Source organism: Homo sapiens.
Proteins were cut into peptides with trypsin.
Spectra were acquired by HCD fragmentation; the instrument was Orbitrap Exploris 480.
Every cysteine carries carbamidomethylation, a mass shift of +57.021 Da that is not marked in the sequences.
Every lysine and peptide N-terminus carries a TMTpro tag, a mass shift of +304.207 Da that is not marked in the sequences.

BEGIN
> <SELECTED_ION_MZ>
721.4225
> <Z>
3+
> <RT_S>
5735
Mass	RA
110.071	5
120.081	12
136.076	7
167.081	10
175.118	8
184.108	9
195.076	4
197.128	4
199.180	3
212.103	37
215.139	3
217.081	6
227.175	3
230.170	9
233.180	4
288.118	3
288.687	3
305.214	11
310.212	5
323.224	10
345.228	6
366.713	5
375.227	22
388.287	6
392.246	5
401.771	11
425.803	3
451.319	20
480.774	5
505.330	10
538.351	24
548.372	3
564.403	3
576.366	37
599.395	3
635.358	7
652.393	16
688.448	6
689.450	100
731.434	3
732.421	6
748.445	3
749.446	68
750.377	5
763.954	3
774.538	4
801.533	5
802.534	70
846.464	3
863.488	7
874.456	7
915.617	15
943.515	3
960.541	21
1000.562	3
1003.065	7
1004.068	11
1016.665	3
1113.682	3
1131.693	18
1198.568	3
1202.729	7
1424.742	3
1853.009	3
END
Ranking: {"SIALLLTDAPNPNSK": "99%"}
Monoisotopic mass: 2161.2604 Da
Explained intensity: 76%
Bonds covered: 14 of 14
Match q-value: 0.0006
Protein match: Synaptopodin-2 (SYNPO2, Q9UMS6)
Stretches of unproven order: none
Identified fragments: 184.11 int PN-28 | 197.13 int LT-18 | 199.18 int LL-28 | 212.10 int PN | 215.14 int LT | 217.08 int TD | 227.18 int LL | 288.12 int TDA | 305.21 tag ion | 366.71 y4-17^2 | 375.23 y4^2 | 392.25 b1 | 451.32 y1 | 480.77 y6^2 | 505.33 b2 | 538.35 y2 | 548.37 a3 | 576.37 b3 | 652.39 y3 | 689.45 b4 | 731.43 y4-18 | 732.42 y4-17 | 749.45 y4 | 774.54 a5 | 802.53 b5 | 846.46 y5-17 | 863.49 y5 | 915.62 b6 | 943.52 y6-17 | 960.54 y6 | 1016.67 b7 | 1113.68 b8-18 | 1131.69 b8 | 1202.73 b9